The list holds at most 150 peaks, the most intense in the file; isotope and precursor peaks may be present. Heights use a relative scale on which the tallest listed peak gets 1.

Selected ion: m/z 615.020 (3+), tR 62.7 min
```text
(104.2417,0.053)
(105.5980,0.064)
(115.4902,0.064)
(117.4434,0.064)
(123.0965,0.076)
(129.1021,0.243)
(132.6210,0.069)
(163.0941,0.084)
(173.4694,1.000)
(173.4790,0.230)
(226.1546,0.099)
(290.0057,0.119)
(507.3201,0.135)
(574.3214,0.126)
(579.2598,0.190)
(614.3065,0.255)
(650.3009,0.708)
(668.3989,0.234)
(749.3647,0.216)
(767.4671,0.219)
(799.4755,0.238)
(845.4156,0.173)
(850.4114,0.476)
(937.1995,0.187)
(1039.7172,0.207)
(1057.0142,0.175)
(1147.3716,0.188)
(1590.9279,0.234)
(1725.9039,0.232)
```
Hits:
* IPTDKLLVITVATKESD - probable
Modified residues: none
Theoretical neutral mass: 1842.0350 Da
Bonds covered: 5 of 16
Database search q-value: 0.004
Neutral mass: 1842.038 Da
Peak identities:
y5+: 579.2598
y6+: 650.3009
y7+: 749.3647
y8+: 850.4114
b6+: 668.3989

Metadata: The sample analysed here came from Homo sapiens. Recorded for this sample: material: B lymphoblastoid cells (EBV-transformed), HLA-DQ8 immunopurified peptides; extract: anti-HLA-DQ immunoaffinity, acid elution. Protease treatment was omitted before the peptides were measured. Data acquired on Orbitrap Fusion.